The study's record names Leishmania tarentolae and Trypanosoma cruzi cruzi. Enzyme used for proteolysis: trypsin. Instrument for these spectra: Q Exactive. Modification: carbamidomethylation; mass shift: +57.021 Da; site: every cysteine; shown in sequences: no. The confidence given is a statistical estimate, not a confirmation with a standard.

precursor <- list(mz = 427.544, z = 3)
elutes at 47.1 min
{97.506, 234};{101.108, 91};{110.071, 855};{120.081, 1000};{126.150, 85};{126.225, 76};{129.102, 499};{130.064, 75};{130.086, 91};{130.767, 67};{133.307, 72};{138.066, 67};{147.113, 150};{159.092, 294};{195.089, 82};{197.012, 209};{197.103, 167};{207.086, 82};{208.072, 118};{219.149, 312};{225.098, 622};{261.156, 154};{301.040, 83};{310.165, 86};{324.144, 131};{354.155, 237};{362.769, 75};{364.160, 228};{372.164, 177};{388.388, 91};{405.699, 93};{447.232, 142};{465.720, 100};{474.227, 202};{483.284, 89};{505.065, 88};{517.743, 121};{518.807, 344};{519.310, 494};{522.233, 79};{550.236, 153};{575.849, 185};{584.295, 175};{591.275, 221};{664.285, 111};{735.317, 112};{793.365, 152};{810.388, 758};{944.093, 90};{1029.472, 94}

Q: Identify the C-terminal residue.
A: That is lysine (K).

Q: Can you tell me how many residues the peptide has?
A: It has 10 residues.

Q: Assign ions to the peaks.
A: y1 +K = 147.113, y2 +N = 261.156, y3 +W = 447.232, y4 +H = 584.295, y6 +PE = 810.388, y6 2+ = 405.699, y7 2+ +H = 474.227, y8 2+ +S = 517.743, y9 2+ +F = 591.275, y1-H2O = 129.102, y1-NH3 = 130.086, y6-NH3 = 793.365, y7-NH3 2+ = 465.720, a2 = 219.149, internal SH-CO = 197.103, internal SH-H2O = 207.086, internal SH = 225.098, internal HW = 324.144, internal FSH-H2O = 354.155, internal HPE = 364.160, internal FSH = 372.164, internal PEHW = 550.236, internal PEHWN = 664.285, imm K = 101.108, imm H = 110.071, imm F = 120.081, imm W = 159.092

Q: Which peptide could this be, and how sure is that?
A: VFSHPEHWNK
Estimated confidence: very high, 99%

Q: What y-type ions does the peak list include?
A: y1, y2, y3, y4, y6, y7, y8 and y9.

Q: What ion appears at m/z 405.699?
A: The signal at m/z 405.699 is annotated y6 2+: the last 6 residues (PEHWNK), charge 2+.

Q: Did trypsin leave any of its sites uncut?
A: No site was missed.